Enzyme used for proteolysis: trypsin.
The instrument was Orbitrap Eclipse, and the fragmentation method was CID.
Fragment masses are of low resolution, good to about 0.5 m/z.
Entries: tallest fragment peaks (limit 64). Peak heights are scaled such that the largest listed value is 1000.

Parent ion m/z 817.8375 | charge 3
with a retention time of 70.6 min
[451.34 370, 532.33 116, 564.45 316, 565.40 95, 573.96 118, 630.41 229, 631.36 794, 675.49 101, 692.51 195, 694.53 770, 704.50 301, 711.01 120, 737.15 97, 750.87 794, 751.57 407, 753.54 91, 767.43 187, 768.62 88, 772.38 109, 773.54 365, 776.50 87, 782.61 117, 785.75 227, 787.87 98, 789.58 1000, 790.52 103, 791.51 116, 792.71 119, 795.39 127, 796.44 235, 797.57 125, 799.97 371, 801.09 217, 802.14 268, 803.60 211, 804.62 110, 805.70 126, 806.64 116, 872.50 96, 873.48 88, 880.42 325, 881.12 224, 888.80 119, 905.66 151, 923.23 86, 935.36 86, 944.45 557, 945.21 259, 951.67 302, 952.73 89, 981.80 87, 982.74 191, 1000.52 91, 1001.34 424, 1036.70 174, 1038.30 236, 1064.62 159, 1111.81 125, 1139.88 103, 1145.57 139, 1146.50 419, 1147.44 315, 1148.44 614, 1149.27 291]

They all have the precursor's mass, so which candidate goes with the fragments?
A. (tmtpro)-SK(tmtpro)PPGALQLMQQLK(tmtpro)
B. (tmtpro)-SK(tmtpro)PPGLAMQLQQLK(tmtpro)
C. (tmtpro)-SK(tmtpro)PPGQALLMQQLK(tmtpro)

The answer is A, (tmtpro)-SK(tmtpro)PPGALQLMQQLK(tmtpro). Series b and y, matched ions: 14 for A, 7 for B and 11 for C.

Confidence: 0.99
Interpreted peaks:
ion	m/z
y1	451.34
y2	564.45
y3	692.51
y5	951.67
y6	1064.62
b6²⁺	573.96
b7²⁺	630.41
b8²⁺	694.53
b9²⁺	750.87
b11²⁺	880.42
b12²⁺	944.45
b13²⁺	1001.34
y3-NH3	675.49
y2 M+1	565.40
y5 M+1	952.73